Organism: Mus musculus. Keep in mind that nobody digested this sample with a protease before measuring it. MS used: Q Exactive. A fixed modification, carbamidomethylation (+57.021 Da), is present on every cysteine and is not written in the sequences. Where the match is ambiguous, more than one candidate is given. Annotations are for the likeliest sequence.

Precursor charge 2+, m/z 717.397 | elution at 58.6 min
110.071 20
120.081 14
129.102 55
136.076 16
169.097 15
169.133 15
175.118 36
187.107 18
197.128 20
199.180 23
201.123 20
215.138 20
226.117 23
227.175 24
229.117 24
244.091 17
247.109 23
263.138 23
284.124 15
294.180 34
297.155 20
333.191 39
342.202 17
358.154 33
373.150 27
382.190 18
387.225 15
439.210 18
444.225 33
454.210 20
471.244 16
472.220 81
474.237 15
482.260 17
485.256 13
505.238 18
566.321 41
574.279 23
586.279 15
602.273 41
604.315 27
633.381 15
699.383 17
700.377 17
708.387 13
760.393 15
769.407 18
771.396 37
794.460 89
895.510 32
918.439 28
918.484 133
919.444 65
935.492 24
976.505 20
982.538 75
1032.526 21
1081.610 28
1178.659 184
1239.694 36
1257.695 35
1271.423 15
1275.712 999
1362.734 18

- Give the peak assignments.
  y1 175.118, y7 794.460, y8 895.510, y9 982.538, y10 1081.610, y11 1178.659, y12 1275.712, y13 1362.734, y12-18 1257.695, b11-18 976.505, precursor-18^2 708.387, internal VS-18 169.097, internal PV-28 169.133, internal VS 187.107, internal PV 197.128, internal VT 201.123, internal PPV 294.180, internal PPVST 482.260, imm(H) 110.071

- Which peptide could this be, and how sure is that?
  ASPPVSTPVTGHKR
Estimated probability: 99%